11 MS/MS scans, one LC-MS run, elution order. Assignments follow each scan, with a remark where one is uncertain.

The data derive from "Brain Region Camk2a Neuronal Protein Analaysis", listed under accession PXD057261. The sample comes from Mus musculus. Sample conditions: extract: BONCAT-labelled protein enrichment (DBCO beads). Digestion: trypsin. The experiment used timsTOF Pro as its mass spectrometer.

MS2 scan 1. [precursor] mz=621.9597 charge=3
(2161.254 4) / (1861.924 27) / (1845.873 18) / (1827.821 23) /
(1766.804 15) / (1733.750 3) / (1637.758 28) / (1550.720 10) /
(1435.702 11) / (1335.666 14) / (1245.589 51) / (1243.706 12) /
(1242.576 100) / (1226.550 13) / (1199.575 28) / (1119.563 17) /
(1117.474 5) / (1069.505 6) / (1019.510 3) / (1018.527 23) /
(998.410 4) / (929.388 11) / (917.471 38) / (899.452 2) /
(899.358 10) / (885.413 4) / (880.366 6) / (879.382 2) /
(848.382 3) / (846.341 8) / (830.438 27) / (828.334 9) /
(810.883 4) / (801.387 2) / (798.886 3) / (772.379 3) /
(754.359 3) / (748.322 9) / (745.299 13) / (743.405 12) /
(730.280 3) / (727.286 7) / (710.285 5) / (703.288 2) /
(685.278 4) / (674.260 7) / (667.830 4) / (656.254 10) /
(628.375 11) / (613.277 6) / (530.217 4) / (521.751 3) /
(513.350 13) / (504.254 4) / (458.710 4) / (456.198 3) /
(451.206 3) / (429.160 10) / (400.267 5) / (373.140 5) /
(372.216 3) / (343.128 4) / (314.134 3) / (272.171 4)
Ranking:
1) PESDTGSATTSSDDIKPR (99%)
Backbone bonds with an ion: 15 of 17
Assignments:
* 272.17 = y2
* 400.27 = y3
* 513.35 = y4
* 628.38 = y5
* 743.41 = y6
* 830.44 = y7
* 917.47 = y8
* 1018.53 = y9
* 1119.56 = y10
* 667.83 = y13^2
* 1435.70 = y14
* 1550.72 = y15
* 1637.76 = y16
* 1766.80 = y17
* 314.13 = b3
* 429.16 = b4
* 674.26 = b7
* 745.30 = b8
* 846.34 = b9
* 899.45 = y8-H2O
* 656.25 = b7-H2O
* 727.29 = b8-H2O
* 828.33 = b9-H2O
* 929.39 = b10-H2O

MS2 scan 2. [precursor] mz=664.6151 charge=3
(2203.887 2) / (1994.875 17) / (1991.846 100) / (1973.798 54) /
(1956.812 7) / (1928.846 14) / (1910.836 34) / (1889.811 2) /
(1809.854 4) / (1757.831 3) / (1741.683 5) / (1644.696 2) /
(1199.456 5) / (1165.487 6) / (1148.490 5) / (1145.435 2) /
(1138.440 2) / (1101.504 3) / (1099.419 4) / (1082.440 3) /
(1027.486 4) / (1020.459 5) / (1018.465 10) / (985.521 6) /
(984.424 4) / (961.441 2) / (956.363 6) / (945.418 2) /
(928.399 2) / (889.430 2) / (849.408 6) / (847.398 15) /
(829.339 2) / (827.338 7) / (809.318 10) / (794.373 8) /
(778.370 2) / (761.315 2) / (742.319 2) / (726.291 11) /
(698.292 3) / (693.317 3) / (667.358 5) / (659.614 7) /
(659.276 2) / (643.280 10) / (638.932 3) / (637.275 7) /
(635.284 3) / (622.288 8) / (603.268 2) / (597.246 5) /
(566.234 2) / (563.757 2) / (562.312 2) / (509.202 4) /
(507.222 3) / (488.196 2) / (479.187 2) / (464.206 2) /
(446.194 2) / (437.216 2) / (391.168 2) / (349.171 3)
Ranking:
1) HLDAC[+57.0215]ETM[+15.9949]GNAT[-18.0106]AIC[+57.0215]SDK (50%)
Assignments:
* 349.17 = y3
* 509.20 = y4
* 622.29 = y5
* 693.32 = y6
* 847.40 = y8
* 961.44 = y9
* 1018.47 = y10
* 1165.49 = y11
* 698.29 = y13^2
* 1741.68 = y16
* 437.22 = b4
* 597.25 = b5
* 726.29 = b6
* 827.34 = b7
* 1145.44 = b10
* 742.32 = b14^2
* 1101.50 = y11-CH4SO
* 809.32 = b7-H2O
* 956.36 = b8-H2O
* 1199.46 = b11-NH3
* 643.28 = p-CH4SO^3

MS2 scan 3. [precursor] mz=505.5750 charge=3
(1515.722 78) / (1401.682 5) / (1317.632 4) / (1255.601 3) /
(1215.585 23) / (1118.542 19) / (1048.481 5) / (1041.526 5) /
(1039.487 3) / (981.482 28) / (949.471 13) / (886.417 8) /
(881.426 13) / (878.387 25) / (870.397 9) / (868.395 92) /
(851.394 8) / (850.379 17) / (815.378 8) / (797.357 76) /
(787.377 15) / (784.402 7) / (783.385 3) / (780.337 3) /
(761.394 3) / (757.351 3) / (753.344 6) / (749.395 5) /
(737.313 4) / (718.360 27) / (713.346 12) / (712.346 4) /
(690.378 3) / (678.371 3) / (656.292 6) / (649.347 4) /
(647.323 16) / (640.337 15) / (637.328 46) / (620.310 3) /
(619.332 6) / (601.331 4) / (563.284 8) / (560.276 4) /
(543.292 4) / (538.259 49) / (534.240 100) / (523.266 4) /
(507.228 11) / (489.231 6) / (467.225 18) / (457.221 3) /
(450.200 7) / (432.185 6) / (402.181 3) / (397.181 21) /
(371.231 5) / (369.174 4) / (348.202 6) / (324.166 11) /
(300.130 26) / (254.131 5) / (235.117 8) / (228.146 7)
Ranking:
1) [+27.9949]-RDPHLAC[+57.0215]VAYER (85%)
Backbone bonds with an ion: 8 of 11
Assignments:
* 467.23 = y3
* 538.26 = y4
* 637.33 = y5
* 797.36 = y6
* 868.40 = y7
* 981.48 = y8
* 1118.54 = y9
* 1215.59 = y10
* 300.13 = b2
* 397.18 = b3
* 534.24 = b4
* 647.32 = b5
* 324.17 = b5^2
* 718.36 = b6
* 878.39 = b7
* 489.23 = b8^2
* 1048.48 = b9
* 450.20 = y3-NH3
* 620.31 = y5-NH3
* 780.34 = y6-NH3
* 850.38 = y7-H2O
* 619.33 = a5
* 235.12 = int(PH)
* 348.20 = int(PHL)
* 402.18 = int(AC[+57.0215]VA)

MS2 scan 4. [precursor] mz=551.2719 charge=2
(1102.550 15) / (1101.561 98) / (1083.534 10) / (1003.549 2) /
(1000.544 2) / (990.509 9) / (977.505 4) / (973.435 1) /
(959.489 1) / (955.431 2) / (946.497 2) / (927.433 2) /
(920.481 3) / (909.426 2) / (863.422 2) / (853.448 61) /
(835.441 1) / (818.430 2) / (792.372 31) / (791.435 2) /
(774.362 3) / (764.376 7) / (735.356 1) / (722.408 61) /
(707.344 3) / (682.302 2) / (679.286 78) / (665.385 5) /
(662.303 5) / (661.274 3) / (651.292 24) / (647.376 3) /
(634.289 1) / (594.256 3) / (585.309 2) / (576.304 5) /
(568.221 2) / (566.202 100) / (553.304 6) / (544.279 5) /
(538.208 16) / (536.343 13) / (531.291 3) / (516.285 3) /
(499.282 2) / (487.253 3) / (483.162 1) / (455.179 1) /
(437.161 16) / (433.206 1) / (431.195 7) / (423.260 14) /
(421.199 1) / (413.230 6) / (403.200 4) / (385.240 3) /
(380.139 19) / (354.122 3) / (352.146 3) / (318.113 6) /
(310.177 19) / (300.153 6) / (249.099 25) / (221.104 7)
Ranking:
1) [-18.0106]-EHMGEILYK (90%)
Backbone bonds with an ion: 8 of 8
Assignments:
* 310.18 = y2
* 423.26 = y3
* 536.34 = y4
* 665.39 = y5
* 722.41 = y6
* 853.45 = y7
* 990.51 = y8
* 249.10 = b2
* 380.14 = b3
* 437.16 = b4
* 566.20 = b5
* 679.29 = b6
* 792.37 = b7
* 955.43 = b8
* 647.38 = y5-H2O
* 835.44 = y7-H2O
* 661.27 = b6-H2O
* 774.36 = b7-H2O
* 221.10 = a2
* 352.15 = a3
* 538.21 = a5
* 651.29 = a6
* 764.38 = a7
* 927.43 = a8
* 300.15 = int(GEI)
* 318.11 = int(MGE)
* 431.20 = int(MGEI)

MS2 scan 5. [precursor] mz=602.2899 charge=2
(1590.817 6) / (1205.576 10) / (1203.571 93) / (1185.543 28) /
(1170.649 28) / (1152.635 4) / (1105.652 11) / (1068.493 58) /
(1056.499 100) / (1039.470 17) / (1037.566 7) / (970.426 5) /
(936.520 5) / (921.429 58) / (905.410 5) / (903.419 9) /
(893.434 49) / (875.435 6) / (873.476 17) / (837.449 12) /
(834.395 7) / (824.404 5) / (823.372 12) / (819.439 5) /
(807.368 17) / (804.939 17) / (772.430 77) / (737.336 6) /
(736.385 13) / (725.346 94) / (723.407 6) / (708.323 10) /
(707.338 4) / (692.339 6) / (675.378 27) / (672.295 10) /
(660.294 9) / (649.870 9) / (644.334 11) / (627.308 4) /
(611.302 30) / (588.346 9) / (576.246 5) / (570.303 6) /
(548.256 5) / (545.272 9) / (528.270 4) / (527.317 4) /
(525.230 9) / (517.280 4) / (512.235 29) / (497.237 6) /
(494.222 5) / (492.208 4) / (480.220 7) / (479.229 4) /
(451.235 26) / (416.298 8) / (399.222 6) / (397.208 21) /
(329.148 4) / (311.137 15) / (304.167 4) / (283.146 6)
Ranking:
1) FYS[-18.0106]VNVDYSK (90%)
Backbone bonds with an ion: 7 of 9
Assignments:
* 397.21 = y3
* 512.24 = y4
* 611.30 = y5
* 725.35 = y6
* 893.43 = y8
* 1056.50 = y9
* 311.14 = b2
* 479.23 = b4
* 692.34 = b6
* 807.37 = b7
* 970.43 = b8
* 494.22 = y4-H2O
* 707.34 = y6-H2O
* 708.32 = y6-NH3
* 576.25 = b5-NH3
* 283.15 = a2
* 451.24 = a4
* 1203.57 = p
* 329.15 = int(NVD)
* 492.21 = int(NVDY)

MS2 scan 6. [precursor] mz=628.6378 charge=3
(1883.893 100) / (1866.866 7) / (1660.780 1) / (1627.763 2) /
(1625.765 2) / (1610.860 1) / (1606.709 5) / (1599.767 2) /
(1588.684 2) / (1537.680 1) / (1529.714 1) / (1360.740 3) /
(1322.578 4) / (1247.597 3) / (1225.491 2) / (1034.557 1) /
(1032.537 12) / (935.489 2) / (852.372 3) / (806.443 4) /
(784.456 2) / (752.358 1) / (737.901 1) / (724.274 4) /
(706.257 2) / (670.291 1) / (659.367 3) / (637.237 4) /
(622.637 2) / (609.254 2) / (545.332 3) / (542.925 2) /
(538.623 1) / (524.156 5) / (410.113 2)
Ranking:
1) C[+39.9949]EHNLSKPEFNPTSIK (70%)
Assignments:
* 545.33 = y5
* 659.37 = y6
* 806.44 = y7
* 935.49 = y8
* 1032.54 = y9
* 1360.74 = y12
* 737.90 = y13^2
* 410.11 = b3
* 524.16 = b4
* 637.24 = b5
* 724.27 = b6
* 852.37 = b7
* 670.29 = b11^2
* 1537.68 = b13
* 706.26 = b6-H2O
* 1606.71 = b14-H2O
* 622.64 = p-H2O^3
* 1883.89 = p

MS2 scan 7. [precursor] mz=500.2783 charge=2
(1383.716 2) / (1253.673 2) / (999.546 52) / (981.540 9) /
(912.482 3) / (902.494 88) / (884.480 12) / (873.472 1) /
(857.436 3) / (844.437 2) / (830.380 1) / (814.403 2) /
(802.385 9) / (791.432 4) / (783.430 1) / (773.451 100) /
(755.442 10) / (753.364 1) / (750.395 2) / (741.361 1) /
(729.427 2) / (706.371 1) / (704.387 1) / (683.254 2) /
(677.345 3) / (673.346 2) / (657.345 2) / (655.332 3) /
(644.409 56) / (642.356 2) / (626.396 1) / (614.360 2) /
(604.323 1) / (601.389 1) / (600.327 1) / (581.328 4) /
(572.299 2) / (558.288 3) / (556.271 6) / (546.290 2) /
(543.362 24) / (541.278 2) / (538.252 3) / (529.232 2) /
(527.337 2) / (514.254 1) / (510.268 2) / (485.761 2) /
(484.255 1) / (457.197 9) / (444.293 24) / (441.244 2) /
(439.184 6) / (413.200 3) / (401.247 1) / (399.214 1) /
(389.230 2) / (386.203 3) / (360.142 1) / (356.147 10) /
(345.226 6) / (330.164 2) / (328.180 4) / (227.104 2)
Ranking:
1) PEETVVIGR (99%)
Backbone bonds with an ion: 6 of 8
Assignments:
* 345.23 = y3
* 444.29 = y4
* 543.36 = y5
* 644.41 = y6
* 773.45 = y7
* 902.49 = y8
* 227.10 = b2
* 356.15 = b3
* 457.20 = b4
* 556.27 = b5
* 655.33 = b6
* 626.40 = y6-H2O
* 755.44 = y7-H2O
* 884.48 = y8-H2O
* 439.18 = b4-H2O
* 538.25 = b5-H2O
* 750.40 = b7-H2O
* 999.55 = p
* 360.14 = int(EET)

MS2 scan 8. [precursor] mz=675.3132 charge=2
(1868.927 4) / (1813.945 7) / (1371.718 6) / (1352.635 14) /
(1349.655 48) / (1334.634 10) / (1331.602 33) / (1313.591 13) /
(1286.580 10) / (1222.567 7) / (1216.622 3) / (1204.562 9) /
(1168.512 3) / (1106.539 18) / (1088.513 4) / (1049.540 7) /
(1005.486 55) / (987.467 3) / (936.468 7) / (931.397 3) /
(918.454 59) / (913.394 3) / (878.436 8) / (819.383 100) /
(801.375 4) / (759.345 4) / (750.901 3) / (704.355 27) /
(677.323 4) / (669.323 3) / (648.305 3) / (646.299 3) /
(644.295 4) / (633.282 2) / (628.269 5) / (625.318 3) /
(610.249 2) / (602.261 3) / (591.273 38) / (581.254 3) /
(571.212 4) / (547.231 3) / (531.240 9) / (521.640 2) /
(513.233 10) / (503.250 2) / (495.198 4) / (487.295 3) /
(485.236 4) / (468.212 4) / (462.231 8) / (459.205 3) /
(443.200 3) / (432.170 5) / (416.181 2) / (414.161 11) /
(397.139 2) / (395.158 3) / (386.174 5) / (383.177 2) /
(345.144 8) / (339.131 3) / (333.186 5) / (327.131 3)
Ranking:
1) GADTSVDLEETGR (99%)
Backbone bonds with an ion: 8 of 12
Assignments:
* 333.19 = y3
* 462.23 = y4
* 591.27 = y5
* 704.36 = y6
* 819.38 = y7
* 918.45 = y8
* 1005.49 = y9
* 503.25 = y9^2
* 1106.54 = y10
* 345.14 = b4
* 432.17 = b5
* 531.24 = b6
* 759.35 = b8
* 801.38 = y7-H2O
* 987.47 = y9-H2O
* 1088.51 = y10-H2O
* 327.13 = b4-H2O
* 414.16 = b5-H2O
* 513.23 = b6-H2O
* 628.27 = b7-H2O

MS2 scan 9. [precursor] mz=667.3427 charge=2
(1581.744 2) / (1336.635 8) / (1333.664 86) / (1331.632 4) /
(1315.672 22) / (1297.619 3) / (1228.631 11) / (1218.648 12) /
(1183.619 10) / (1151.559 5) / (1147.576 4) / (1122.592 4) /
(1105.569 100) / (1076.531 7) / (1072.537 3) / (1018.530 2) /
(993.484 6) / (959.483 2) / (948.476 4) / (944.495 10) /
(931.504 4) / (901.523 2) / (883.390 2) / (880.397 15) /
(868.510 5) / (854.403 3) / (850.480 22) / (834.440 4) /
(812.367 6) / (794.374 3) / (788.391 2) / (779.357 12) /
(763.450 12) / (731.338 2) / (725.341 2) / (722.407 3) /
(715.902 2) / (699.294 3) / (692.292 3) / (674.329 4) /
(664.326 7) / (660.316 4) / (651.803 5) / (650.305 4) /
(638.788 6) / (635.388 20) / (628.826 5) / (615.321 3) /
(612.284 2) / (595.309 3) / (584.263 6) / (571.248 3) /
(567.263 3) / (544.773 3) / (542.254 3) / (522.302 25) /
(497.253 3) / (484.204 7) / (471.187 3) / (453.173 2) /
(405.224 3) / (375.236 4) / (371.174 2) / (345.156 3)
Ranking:
1) DLGT[-18.0106]DSQIFISR (70%)
2) DLGTD[-18.0106]SQIFISR (15%)
The site of the modification is ambiguous.
Assignments (best match):
* 375.24 = y3
* 522.30 = y4
* 635.39 = y5
* 763.45 = y6
* 850.48 = y7
* 1105.57 = y10
* 1218.65 = y11
* 484.20 = b5
* 699.29 = b7
* 1072.54 = b10
* 948.48 = y8-NH3
* 544.77 = y10-NH3^2
* 794.37 = b8-H2O

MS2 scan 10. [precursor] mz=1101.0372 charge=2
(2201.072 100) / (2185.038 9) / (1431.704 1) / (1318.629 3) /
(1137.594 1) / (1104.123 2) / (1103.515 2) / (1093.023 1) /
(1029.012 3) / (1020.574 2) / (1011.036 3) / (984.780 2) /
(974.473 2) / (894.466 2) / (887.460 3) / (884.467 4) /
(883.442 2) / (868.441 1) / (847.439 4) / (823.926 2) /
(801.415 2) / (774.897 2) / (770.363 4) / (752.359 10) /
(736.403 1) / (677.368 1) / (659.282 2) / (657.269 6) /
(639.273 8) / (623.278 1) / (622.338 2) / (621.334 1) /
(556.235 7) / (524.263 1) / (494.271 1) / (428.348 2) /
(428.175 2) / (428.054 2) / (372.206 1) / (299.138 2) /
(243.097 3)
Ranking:
1) [+27.9949]-VDGQQTIIAC[+57.0215]IESHQFQAK (40%)
Assignments:
* 621.33 = y5
* 974.47 = y8
* 1318.63 = y11
* 1431.70 = y12
* 887.46 = y15^2
* 243.10 = b2
* 428.18 = b4
* 556.24 = b5
* 770.36 = b7
* 883.44 = b8
* 1029.01 = y18-NH3^2
* 639.27 = b6-H2O
* 752.36 = b7-H2O
* 2201.07 = p

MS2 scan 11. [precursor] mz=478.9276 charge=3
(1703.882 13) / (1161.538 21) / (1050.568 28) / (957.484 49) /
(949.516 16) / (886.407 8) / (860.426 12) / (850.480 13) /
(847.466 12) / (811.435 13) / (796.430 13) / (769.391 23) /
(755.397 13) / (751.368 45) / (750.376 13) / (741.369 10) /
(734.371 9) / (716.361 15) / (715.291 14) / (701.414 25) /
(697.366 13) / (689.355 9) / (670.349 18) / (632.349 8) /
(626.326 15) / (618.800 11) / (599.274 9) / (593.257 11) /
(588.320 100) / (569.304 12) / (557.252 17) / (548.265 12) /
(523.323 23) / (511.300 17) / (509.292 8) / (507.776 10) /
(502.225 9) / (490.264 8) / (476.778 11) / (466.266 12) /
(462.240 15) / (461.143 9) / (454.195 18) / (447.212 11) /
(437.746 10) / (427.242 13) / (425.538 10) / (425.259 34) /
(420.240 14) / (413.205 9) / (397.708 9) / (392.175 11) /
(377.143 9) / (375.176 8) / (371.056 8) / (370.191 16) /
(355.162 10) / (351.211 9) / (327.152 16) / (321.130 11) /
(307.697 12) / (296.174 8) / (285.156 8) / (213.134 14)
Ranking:
1) [+27.9949]-KDLTTFLYHLR (55%)
2) K[+27.9949]DLTTFLYHLR (10%)
The site of the modification is ambiguous.
Assignments (best match):
* 425.26 = y3
* 213.13 = y3^2
* 588.32 = y4
* 701.41 = y5
* 351.21 = y5^2
* 949.52 = y7
* 1050.57 = y8
* 734.37 = b6
* 847.47 = b7
* 466.27 = y7-H2O^2
* 569.30 = b5-H2O
* 716.36 = b6-H2O